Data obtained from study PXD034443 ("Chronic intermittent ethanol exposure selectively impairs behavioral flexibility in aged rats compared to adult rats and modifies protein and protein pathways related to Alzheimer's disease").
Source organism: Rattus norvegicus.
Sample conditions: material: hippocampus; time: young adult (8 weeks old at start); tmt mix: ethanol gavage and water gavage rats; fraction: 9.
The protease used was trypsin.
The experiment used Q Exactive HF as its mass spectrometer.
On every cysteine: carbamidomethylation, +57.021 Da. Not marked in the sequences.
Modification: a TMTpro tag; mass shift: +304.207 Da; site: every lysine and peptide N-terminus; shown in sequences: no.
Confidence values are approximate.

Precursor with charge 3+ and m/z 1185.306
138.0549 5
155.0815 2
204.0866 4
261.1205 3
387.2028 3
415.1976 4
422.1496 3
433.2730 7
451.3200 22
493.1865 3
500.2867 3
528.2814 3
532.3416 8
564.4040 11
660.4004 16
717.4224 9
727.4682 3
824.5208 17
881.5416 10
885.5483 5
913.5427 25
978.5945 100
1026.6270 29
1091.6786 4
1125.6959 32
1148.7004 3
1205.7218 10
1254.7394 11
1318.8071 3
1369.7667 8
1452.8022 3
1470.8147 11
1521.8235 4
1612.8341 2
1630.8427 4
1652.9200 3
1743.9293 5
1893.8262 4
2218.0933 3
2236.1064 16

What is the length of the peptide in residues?
Its length is 27 residues.

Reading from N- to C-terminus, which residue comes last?
K, lysine.

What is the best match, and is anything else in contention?
QVQGPVLVEDTCLCFNALGGLPGPYIK
Confidence: confident, 99%
Alternatives: none in contention

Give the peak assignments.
{"155.0815": "internal-GP", "415.1976": "internal-PGPY", "422.1496": "internal-CFN", "433.2730": "b1", "451.3200": "y1", "493.1865": "internal-CFNA", "528.2814": "internal-PGPYI", "532.3416": "b2", "564.4040": "y2", "660.4004": "b3", "717.4224": "b4", "727.4682": "y3", "824.5208": "y4", "881.5416": "y5", "885.5483": "a6", "913.5427": "b6", "978.5945": "y6", "1026.6270": "b7", "1091.6786": "y7", "1125.6959": "b8", "1148.7004": "y8", "1205.7218": "y9", "1254.7394": "b9", "1318.8071": "y10", "1369.7667": "b10", "1452.8022": "b11-18", "1470.8147": "b11", "1612.8341": "b12-18", "1630.8427": "b12", "1743.9293": "b13", "2218.0933": "b17-18", "2236.1064": "b17"}

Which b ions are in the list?
b1, b2, b3, b4, b6, b7, b8, b9, b10, b11, b12, b13 and b17.

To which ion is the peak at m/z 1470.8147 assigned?
The ion b11 accounts for m/z 1470.8147: the first 11 residues (QVQGPVLVEDT), charge 1+.

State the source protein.
Inosine triphosphate pyrophosphatase (Itpa, D3ZW55), residues 63 to 89.

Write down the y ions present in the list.
y1, y2, y3, y4, y5, y6, y7, y8, y9 and y10.